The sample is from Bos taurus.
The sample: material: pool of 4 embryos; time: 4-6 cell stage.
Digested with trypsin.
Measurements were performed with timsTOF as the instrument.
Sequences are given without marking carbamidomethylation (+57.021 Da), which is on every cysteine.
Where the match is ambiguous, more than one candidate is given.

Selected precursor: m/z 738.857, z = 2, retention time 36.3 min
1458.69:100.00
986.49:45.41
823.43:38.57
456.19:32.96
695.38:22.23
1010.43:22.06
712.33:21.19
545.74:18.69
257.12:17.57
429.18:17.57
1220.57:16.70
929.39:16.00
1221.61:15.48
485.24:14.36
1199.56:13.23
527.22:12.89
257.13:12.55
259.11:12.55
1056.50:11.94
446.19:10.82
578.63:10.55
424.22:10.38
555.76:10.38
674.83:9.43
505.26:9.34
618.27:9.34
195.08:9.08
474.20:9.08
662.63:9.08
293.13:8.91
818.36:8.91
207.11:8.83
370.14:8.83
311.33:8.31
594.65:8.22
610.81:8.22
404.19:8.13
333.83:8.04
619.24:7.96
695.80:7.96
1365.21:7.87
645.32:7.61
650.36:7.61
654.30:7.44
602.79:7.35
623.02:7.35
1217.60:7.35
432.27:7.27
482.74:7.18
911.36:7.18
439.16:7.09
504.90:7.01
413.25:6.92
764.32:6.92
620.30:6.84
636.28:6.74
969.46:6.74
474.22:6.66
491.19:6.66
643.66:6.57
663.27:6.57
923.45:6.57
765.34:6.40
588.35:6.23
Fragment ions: 986.49 -> y8, 823.43 -> y7, 695.38 -> y6, 257.12 -> b2, 1220.57 -> y10, 485.24 -> y8-NH3++, 1199.56 -> b10-NH3, 1056.50 -> y9-NH3, 674.83 -> y11++, 474.20 -> b4-NH3, 610.81 -> y10++, 404.19 -> b3, 636.28 -> b5-H2O, 969.46 -> y8-NH3, 765.34 -> b6-NH3
Candidates, best first:
1. QQFSYQYTVANK (99%)
Formula: C67H97N17O21 | Monoisotopic mass: 1475.7045 Da | Share of listed intensity explained: 29% | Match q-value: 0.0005 | Observed mass: 1475.699 Da | Order taken from the database: Y7-K12